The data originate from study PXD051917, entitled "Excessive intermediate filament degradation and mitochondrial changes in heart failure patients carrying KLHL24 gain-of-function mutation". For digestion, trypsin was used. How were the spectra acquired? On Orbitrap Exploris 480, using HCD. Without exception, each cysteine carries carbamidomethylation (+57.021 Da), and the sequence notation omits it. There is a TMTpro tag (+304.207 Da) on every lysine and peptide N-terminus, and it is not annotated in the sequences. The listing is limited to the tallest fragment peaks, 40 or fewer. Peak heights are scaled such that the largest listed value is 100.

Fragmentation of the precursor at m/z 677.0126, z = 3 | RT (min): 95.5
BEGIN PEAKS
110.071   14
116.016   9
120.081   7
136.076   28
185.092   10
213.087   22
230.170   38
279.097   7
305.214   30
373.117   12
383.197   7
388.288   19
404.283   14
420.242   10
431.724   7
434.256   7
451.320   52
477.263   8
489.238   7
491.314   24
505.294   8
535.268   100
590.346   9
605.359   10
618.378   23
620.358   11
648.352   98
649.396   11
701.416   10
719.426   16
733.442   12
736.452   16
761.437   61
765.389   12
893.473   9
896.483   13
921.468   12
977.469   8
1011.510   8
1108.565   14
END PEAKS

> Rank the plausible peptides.
1. DDILCPDCGKDI | 99%

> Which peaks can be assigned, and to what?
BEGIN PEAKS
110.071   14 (?)
116.016   9 (?)
120.081   7 (?)
136.076   28 (?)
185.092   10 (internal PD-CO)
213.087   22 (internal PD)
230.170   38 (?)
279.097   7 (?)
305.214   30 (cleaved tag)
373.117   12 (internal CPD)
383.197   7 (?)
388.288   19 (?)
404.283   14 (?)
420.242   10 (b1)
431.724   7 (?)
434.256   7 (?)
451.320   52 (?)
477.263   8 (?)
489.238   7 (?)
491.314   24 (?)
505.294   8 (?)
535.268   100 (b2)
590.346   9 (?)
605.359   10 (internal GKD)
618.378   23 (?)
620.358   11 (a3)
648.352   98 (b3)
649.396   11 (?)
701.416   10 (?)
719.426   16 (y4-NH3)
733.442   12 (a4)
736.452   16 (y4)
761.437   61 (b4)
765.389   12 (internal DCGK)
893.473   9 (a5)
896.483   13 (y5)
921.468   12 (b5)
977.469   8 (internal PDCGKD)
1011.510   8 (y6)
1108.565   14 (y7)
END PEAKS

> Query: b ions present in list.
b1, b2, b3, b4 and b5.

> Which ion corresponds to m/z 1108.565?
The ion y7 gives the peak at m/z 1108.565; it corresponds to the last 7 residues (PDCGKDI), charge 1+.